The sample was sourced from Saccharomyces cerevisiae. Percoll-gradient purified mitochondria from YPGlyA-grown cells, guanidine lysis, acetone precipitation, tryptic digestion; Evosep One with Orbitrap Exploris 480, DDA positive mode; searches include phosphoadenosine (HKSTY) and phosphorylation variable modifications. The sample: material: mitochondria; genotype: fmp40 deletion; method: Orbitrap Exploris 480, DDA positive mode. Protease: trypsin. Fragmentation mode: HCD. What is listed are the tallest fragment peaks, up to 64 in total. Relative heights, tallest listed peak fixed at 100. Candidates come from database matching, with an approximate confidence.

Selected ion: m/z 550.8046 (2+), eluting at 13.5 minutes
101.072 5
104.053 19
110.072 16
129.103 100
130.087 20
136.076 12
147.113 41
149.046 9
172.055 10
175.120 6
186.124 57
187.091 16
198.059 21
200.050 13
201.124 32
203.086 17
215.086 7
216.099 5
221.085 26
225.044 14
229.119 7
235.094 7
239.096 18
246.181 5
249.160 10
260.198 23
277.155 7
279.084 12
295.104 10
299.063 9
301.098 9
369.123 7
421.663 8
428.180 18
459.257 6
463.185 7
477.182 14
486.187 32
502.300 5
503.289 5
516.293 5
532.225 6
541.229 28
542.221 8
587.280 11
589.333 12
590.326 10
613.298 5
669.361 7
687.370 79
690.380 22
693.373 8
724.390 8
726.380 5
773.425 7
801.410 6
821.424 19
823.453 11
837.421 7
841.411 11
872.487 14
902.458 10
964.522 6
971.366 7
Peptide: DLGKPSGADLK
Reliability: 99%
Competing matches: -
Formula: C47H81N13O17; Calculated mass: 1099.5873 Da; Error: +6.6 ppm; Matched intensity: 38%; Cleavages seen: 6 of 10; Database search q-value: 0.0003; Protein's organism: Saccharomyces cerevisiae; Residues whose order the peaks leave open: D1-L2, G3-K4, P5-S6, G7-A8
Interpreted peaks: 129.103 y1-H2O, 130.087 y1-NH3, 147.113 y1, 201.124 a2, 216.099 internal SGA, 229.119 b2, 260.198 y2, 428.180 internal PSGAD, 503.289 y5, 669.361 y7-H2O, 687.370 y7, 726.380 b8, 841.411 b9, 872.487 y9
Probably co-isolated: M(+15.99)MMTSGQAVK (2+), giving 246.181 y2, 279.084 b2, 502.300 y5, 589.333 y6, 690.380 y7, 821.424 y8